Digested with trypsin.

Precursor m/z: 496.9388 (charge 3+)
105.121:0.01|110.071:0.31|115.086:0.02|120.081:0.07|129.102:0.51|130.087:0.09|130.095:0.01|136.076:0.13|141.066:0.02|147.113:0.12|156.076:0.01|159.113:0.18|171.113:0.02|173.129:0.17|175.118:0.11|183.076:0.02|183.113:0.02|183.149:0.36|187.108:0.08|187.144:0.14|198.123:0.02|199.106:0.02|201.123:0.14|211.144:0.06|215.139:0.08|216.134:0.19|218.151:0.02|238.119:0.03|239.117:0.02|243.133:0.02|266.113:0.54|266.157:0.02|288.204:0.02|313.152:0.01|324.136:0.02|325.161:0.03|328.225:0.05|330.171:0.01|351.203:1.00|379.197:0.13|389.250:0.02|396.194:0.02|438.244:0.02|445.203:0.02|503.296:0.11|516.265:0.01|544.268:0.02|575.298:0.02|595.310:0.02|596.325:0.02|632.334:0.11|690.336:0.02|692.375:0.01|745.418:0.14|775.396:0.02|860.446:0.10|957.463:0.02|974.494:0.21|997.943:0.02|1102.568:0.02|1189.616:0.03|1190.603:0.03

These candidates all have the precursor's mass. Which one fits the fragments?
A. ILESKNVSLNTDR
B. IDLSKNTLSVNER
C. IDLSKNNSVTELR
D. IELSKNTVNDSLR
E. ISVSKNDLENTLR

E, sequence ISVSKNDLENTLR. Matches among the b and y ions: 1 for A, 1 for B, 2 for C, 3 for D and 11 for E.

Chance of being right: 99%
Interpreted peaks:
173.129,a2
175.118,y1
183.113,b2-18
201.123,b2
288.204,y2
389.250,y3
445.203,internal-SKND
503.296,y4
595.310,y10^2+
632.334,y5
745.418,y6
860.446,y7
957.463,y8-17
974.494,y8
1189.616,y10